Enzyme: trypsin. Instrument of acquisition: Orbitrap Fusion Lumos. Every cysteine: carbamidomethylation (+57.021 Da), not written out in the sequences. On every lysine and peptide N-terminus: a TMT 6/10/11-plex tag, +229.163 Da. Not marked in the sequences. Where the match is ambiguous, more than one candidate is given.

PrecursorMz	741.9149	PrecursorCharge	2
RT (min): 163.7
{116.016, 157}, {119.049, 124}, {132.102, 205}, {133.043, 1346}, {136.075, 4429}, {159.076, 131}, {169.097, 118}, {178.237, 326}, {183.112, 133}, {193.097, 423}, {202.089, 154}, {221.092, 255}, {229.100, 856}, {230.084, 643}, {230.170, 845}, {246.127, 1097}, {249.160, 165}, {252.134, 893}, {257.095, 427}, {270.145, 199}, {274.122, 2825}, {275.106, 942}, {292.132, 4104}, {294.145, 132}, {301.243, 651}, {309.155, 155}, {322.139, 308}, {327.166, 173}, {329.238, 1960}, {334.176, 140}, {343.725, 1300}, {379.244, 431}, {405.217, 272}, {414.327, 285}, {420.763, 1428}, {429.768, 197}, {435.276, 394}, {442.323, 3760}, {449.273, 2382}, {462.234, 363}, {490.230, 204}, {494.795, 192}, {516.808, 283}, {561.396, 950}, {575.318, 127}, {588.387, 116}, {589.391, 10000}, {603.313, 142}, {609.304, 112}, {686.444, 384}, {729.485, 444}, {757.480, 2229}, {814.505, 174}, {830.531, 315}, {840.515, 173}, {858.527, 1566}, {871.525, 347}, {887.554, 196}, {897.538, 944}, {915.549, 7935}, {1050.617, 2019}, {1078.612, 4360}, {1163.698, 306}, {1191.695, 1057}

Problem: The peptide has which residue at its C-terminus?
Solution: Leucine or isoleucine, written L/I.

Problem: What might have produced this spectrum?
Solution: VLFPATGYLCL, very strong

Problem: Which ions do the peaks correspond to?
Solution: 132.102: y1, 292.132: y2, 405.217: y3, 329.238: b1, 442.323: b2, 589.391: b3, 686.444: b4, 757.480: b5, 858.527: b6, 915.549: b7, 1078.612: b8, 1191.695: b9, 274.122: y2-H2O, 840.515: b6-H2O, 897.538: b7-H2O, 301.243: a1, 414.327: a2, 561.396: a3, 729.485: a5, 830.531: a6, 887.554: a7, 1050.617: a8, 1163.698: a9, 159.076: int(TG), 169.097: int(PA), 193.097: int(GY-CO), 221.092: int(GY), 252.134: int(PAT-H2O), 270.145: int(PAT), 322.139: int(TGY), 327.166: int(PATG), 334.176: int(GYL), 490.230: int(PATGY), 603.313: int(PATGYL), 133.043: C(cam) immonium, 136.075: Y immonium, 230.170: whole tag

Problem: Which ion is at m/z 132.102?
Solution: The peak at m/z 132.102 is the ion y1, which here means the last residue (L), charge 1+.

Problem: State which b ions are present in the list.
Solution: b1, b2, b3, b4, b5, b6, b7, b8 and b9.